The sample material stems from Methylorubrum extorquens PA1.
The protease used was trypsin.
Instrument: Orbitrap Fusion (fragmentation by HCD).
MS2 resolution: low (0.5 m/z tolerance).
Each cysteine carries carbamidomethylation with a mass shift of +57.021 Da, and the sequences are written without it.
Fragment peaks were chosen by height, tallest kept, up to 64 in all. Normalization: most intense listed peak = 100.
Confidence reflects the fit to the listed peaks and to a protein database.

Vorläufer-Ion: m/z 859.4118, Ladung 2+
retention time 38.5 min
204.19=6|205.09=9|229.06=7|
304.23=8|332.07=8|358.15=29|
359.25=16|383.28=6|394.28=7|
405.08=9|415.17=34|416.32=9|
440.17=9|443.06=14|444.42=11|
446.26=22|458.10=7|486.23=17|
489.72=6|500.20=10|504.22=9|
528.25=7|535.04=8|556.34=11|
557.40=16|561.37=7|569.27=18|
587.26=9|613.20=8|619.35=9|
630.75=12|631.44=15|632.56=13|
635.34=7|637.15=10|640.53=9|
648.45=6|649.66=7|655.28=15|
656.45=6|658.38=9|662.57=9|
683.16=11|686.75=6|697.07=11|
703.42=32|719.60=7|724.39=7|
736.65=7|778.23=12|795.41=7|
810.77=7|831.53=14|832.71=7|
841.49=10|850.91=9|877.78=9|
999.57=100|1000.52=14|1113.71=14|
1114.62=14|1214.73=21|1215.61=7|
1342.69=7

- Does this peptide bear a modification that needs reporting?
  Yes. The peptide carries the following: oxidation on M3.

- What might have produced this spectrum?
  EVM[Oxidation]GATNPAQAADGTIR
Probability: 99%

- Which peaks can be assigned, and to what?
  229.06: b2+, 358.15: b3-H2O+, 415.17: b4-H2O+, 416.32: b4-H2O+ isotope, 446.26: y4+, 486.23: b5-H2O+, 504.22: b5+, 557.40: y11++, 561.37: y5+, 587.26: b6-H2O+, 703.42: y7+, 831.53: y8+, 832.71: y8+ isotope, 999.57: y10+, 1000.52: y10+ isotope, 1113.71: y11+, 1214.73: y12+, 1215.61: y12+ isotope, 1342.69: y14+

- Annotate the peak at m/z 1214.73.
  m/z 1214.73 is identified as y12+, representing the last 12 residues (TNPAQAADGTIR), charge 1+.

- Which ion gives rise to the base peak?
  m/z 999.57 represents y10+, namely the last 10 residues (PAQAADGTIR), charge 1+.